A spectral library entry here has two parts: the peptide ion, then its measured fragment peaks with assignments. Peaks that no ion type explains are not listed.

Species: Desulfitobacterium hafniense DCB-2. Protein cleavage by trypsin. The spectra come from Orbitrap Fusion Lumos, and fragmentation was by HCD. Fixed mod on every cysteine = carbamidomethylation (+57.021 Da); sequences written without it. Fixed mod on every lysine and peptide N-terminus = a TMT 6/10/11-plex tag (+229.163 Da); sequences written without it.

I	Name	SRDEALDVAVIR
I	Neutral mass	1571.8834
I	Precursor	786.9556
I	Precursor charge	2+
m/z,Height,label
158.09,1021,y1-NH3
175.12,6548,y1
230.17,2091,intact tag
270.18,792,internal VAV
271.18,2301,y2-NH3
288.21,963,y2
473.31,908,b2
508.77,9288,b7++
557.38,10000,y5
558.30,3140,b8++
571.31,1475,b3-NH3
588.34,1408,b3
593.82,5929,b9++
643.36,1170,b10++
700.35,1206,b4-NH3
717.38,832,b4
771.39,1666,b5-NH3
777.95,1516,p-H2O++
778.44,9413,p-NH3++
856.53,1854,y8
985.57,2613,y9
999.50,4593,b7-NH3
1016.53,9575,b7
1098.57,864,b8-NH3
1100.60,2134,y10
1115.60,1121,b8
1158.64,1660,a9
1169.61,1441,b9-NH3
1186.64,2999,b9
1257.71,3038,a10
1285.70,1926,b10
Match confidence: 0.99

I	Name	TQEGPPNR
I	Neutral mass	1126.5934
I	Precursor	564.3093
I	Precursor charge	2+
m/z,Height,label
175.12,7815,y1
230.17,7970,intact tag
331.22,2568,b1
459.28,5016,b2
540.29,8734,y5
560.33,2946,a3
588.33,3993,b3
645.35,10000,b4
Match confidence: 0.90

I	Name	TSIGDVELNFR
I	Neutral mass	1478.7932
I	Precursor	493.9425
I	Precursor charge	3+
m/z,Height,label
120.08,10000,F immonium
175.12,2174,y1
230.17,8967,intact tag
331.22,2244,b1
418.25,4268,b2
436.23,1719,y3
549.32,4006,y4
678.36,3338,y5
703.39,9060,b5
Match confidence: 0.99